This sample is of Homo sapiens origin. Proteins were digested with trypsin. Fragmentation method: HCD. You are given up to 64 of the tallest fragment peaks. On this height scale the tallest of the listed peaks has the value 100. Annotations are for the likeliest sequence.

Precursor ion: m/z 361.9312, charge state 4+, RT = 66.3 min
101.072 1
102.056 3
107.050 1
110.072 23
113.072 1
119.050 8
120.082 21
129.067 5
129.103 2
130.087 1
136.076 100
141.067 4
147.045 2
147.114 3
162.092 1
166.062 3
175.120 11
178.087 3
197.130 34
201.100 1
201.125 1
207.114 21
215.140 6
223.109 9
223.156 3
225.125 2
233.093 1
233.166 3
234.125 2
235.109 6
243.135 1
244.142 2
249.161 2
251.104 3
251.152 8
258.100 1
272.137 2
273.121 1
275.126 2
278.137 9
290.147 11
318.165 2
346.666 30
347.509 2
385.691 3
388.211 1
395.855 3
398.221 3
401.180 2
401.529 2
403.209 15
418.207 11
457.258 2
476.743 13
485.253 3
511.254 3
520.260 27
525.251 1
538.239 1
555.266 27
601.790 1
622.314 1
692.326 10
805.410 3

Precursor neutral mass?
Mass (neutral) 1443.696 Da, computed as (m/z − 1.00728) × 4.

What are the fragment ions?
101.072,immonium Q
102.056,a(1)
110.072,immonium H
120.082,immonium F
136.076,immonium Y
175.120,y(1)
207.114,internal SF-CO
215.140,a(2)
223.109,internal YS-CO
223.156,internal LH-CO
225.125,b(2)-H2O
233.093,internal YS-H2O
235.109,internal SF
243.135,b(2)
251.104,internal YS
251.152,internal LH
272.137,y(2)-H2O
273.121,y(2)-NH3
275.126,internal HH
278.137,y(4)++
290.147,y(2)
318.165,y(7)+++
346.666,y(5)++
388.211,internal LHH
398.221,internal FLH
401.180,y(3)-NH3
401.529,y(9)+++
403.209,y(6)++
418.207,y(3)
476.743,y(7)++
485.253,internal SFLH
511.254,y(8)-H2O++
520.260,y(8)++
538.239,y(4)-NH3
555.266,y(4)
601.790,y(9)++
692.326,y(5)
805.410,y(6)

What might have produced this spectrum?
* ELYSFLHHQN(deam)R 0.98

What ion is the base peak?
At m/z 136.076: immonium Y, corresponding to the immonium ion of tyrosine.

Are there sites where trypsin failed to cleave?
No missed cleavages.

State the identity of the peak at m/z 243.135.
Assignment for m/z 243.135: b(2), i.e. the first 2 residues (EL), charge 1+.

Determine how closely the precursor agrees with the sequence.
theoretical_mz=361.9297; error=+4.3 ppm.